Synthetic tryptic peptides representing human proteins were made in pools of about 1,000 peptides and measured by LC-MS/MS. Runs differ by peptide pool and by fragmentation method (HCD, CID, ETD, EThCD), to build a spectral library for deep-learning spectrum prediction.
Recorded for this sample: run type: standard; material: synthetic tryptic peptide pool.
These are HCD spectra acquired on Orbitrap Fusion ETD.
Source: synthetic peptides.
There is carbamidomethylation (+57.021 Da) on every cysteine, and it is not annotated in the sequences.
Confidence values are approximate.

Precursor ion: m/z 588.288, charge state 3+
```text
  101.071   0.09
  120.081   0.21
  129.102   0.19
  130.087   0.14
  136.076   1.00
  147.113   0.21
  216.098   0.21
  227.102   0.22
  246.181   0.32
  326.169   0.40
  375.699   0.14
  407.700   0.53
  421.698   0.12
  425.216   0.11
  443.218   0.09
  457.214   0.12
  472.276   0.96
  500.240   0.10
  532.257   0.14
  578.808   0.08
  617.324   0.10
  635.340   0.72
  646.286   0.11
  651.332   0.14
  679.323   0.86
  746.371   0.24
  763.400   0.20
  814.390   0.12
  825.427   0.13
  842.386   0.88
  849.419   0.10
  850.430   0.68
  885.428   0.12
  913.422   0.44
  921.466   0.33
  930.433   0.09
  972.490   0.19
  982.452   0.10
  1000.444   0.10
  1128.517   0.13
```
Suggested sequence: M[Oxidation]LRDFYASQYPEVK 99%
Modifications: oxidation on M1
Formula: C80H119N19O24S
Precursor neutral mass: 1761.842 Da
Order taken from the database: M1-D4, P11-E12
Ions assigned:
```text
  101.071   0.09 [Imm-Q]
  120.081   0.21 [Imm-F]
  129.102   0.19 [y1-H2O]
  130.087   0.14 [y1-NH3]
  136.076   1.00 [Imm-Y]
  147.113   0.21 [y1]
  216.098   0.21 [int. SQ]
  227.102   0.22 [int. PE]
  246.181   0.32 [y2]
  326.169   0.40 [int. PEV]
  375.699   0.14 [none]
  407.700   0.53 [none]
  421.698   0.12 [b6++]
  425.216   0.11 [none]
  443.218   0.09 [none]
  457.214   0.12 [b7++]
  472.276   0.96 [y4]
  500.240   0.10 [none]
  532.257   0.14 [b4]
  578.808   0.08 [none]
  617.324   0.10 [y5-H2O]
  635.340   0.72 [y5]
  646.286   0.11 [b10++]
  651.332   0.14 [a5]
  679.323   0.86 [b5]
  746.371   0.24 [y6-NH3]
  763.400   0.20 [y6]
  814.390   0.12 [a6]
  825.427   0.13 [none]
  842.386   0.88 [b6]
  849.419   0.10 [b7-CH4SO]
  850.430   0.68 [y7]
  885.428   0.12 [a7]
  913.422   0.44 [b7]
  921.466   0.33 [y8]
  930.433   0.09 [none]
  972.490   0.19 [none]
  982.452   0.10 [b8-H2O]
  1000.444   0.10 [none]
  1128.517   0.13 [b9]
```